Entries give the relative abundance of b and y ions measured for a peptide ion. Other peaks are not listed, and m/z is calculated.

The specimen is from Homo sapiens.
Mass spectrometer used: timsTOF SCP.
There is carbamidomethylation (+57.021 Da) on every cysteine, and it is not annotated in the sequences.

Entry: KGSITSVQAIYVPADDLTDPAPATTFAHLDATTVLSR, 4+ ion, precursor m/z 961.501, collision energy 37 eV
  287.663 <3> = b6²⁺
  337.198 <32> = b7²⁺
  375.235 <13> = y3
  386.240 <19> = b4
  401.227 <35> = b8²⁺
  436.745 <37> = b9²⁺
  487.287 <29> = b5
  493.287 <76> = b10²⁺
  556.807 <19> = y10²⁺
  574.320 <30> = b6
  574.819 <100> = b11²⁺
  575.351 <29> = y5
  592.325 <17> = y11²⁺
  624.353 <40> = b12²⁺
  665.859 <14> = y12²⁺
  672.880 <17> = b13²⁺
  673.388 <32> = b7
  676.399 <20> = y6
  708.398 <6> = b14²⁺
  716.383 <26> = y13²⁺
  747.436 <16> = y7
  766.907 <21> = y14²⁺
  801.446 <28> = b8
  823.425 <18> = b16²⁺
  850.952 <47> = y16²⁺
  862.463 <22> = y8
  872.484 <34> = b9
  879.967 <19> = b17²⁺
  886.471 <23> = y17²⁺
  930.491 <16> = b18²⁺
  934.997 <26> = y18²⁺
  975.547 <8> = y9
  985.568 <54> = b10
  988.005 <23> = b19²⁺
  992.510 <22> = y19²⁺
  1043.034 <20> = y20²⁺
  1099.576 <20> = y21²⁺
  1112.606 <24> = y10
  1148.631 <6> = b11
  1157.090 <19> = y22²⁺
  1183.643 <6> = y11
  1214.603 <3> = y23²⁺
  1247.699 <30> = b12
  1298.648 <15> = y25²⁺

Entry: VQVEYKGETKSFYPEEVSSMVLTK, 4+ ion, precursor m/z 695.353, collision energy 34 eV
  228.134 <48> = b2
  248.160 <40> = y2
  327.203 <42> = b3
  339.696 <74> = y6²⁺
  361.245 <100> = y3
  402.716 <55> = b7²⁺
  432.747 <84> = y8²⁺
  456.245 <42> = b4
  460.313 <52> = y4
  497.268 <59> = y9²⁺
  591.353 <25> = y5
  610.316 <88> = y11²⁺
  619.309 <27> = b5
  625.325 <57> = b11²⁺
  678.385 <78> = y6
  747.404 <86> = b6
  765.381 <34> = y13²⁺
  765.417 <54> = y7
  828.917 <57> = b14²⁺
  864.486 <58> = y8
  893.438 <65> = b15²⁺
  923.469 <47> = y16²⁺
  933.468 <42> = b8
  957.960 <28> = b16²⁺
  993.529 <38> = y9
  1162.080 <77> = y20²⁺
  1162.610 <38> = b10

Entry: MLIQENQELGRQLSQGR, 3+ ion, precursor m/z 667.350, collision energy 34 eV
  232.140 <10> = y2
  245.132 <20> = b2
  358.216 <6> = b3
  360.199 <9> = y3
  422.741 <8> = y7²⁺
  447.231 <14> = y4
  451.252 <12> = y8²⁺
  486.274 <7> = b4
  507.794 <29> = y9²⁺
  560.315 <12> = y5
  572.315 <12> = y10²⁺
  615.317 <14> = b5
  636.344 <16> = y11²⁺
  688.374 <7> = y6
  693.366 <30> = y12²⁺
  729.360 <10> = b6
  757.887 <54> = y13²⁺
  821.916 <100> = y14²⁺
  857.419 <10> = b7
  878.458 <19> = y15²⁺
  935.000 <17> = y16²⁺
  1014.580 <5> = y9

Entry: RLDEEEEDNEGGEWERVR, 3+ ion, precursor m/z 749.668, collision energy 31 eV
  215.648 <53> = y3²⁺
  270.192 <51> = b2
  385.219 <39> = b3
  430.288 <62> = y3
  437.730 <37> = y6²⁺
  494.752 <100> = y8²⁺
  514.262 <50> = b4
  616.294 <45> = y10²⁺
  630.255 <20> = b10²⁺
  643.305 <54> = b5
  673.808 <39> = y11²⁺
  738.329 <39> = y12²⁺
  745.410 <33> = y5
  901.390 <52> = b7
  931.893 <25> = y15²⁺
  988.496 <17> = y8
  1016.417 <33> = b8

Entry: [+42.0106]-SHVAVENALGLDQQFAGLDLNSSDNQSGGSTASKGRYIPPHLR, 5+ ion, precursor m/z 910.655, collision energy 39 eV
  267.109 <48> = b2
  288.203 <16> = y2
  333.166 <36> = b6²⁺
  366.177 <49> = b3
  390.188 <49> = b7²⁺
  425.706 <25> = b8²⁺
  437.214 <52> = b4
  482.248 <28> = b9²⁺
  510.759 <59> = b10²⁺
  522.315 <17> = y4
  526.312 <33> = y8²⁺
  536.283 <40> = b5
  567.301 <25> = b11²⁺
  619.367 <30> = y5
  624.815 <19> = b12²⁺
  665.325 <30> = b6
  688.844 <26> = b13²⁺
  697.904 <32> = y12²⁺
  732.452 <9> = y6
  748.428 <23> = y13²⁺
  752.873 <26> = b14²⁺
  779.368 <57> = b7
  791.944 <22> = y14²⁺
  820.455 <30> = y15²⁺
  826.407 <23> = b15²⁺
  848.966 <35> = y16²⁺
  850.405 <100> = b8
  861.926 <22> = b16²⁺
  892.482 <20> = y17²⁺
  895.515 <16> = y7
  956.511 <16> = y18²⁺
  963.489 <33> = b9
  1004.492 <15> = b19²⁺
  1013.532 <49> = y19²⁺
  1020.511 <54> = b10
  1071.046 <4> = y20²⁺
  1114.562 <27> = y21²⁺
  1133.595 <13> = b11
  1158.078 <28> = y22²⁺
  1215.099 <24> = y23²⁺
  1248.622 <15> = b12
  1376.680 <13> = b13
  1414.208 <21> = y27²⁺
  1504.739 <20> = b14